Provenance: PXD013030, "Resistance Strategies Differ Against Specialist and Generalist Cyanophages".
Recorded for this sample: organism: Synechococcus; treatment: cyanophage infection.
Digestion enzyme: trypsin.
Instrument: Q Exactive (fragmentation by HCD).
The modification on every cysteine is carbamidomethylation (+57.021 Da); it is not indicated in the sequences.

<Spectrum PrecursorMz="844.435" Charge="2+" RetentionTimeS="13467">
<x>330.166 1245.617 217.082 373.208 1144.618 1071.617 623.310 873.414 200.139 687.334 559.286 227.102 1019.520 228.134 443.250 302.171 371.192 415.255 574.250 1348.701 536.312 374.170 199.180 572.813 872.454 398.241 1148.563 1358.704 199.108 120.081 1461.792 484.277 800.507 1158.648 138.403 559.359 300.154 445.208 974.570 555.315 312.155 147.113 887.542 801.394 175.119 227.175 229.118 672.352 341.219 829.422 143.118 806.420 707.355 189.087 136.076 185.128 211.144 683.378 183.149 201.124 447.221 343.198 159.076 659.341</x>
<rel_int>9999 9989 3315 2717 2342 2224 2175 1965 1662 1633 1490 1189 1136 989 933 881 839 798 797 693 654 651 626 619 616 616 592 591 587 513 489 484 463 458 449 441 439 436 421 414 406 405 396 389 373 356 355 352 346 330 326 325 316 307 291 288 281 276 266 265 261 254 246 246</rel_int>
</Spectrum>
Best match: TDLLPEFAELWPEK
Certainty: 0.99
Modified residues: none
Chemical formula: C80H118N16O24
Interpreted peaks:
imm(F): 120.081
y1: 147.113
internal LP-CO: 183.149
a2: 189.087
internal PE-CO: 199.108
internal LL-CO: 199.180
internal DL-CO: 201.124
internal LP: 211.144
b2: 217.082
internal PE: 227.102
internal LL: 227.175
internal DL: 229.118
a3: 302.171
b3-H2O: 312.155
b3: 330.166
y3: 373.208
internal PEF: 374.170
a4: 415.255
b4: 443.250
internal PEFA: 445.208
y4: 559.286
internal PEFAE: 574.250
y10++: 623.310
internal PEFAEL: 687.334
y7: 872.454
y8: 1019.520
y9: 1148.563
y10: 1245.617
y11: 1358.704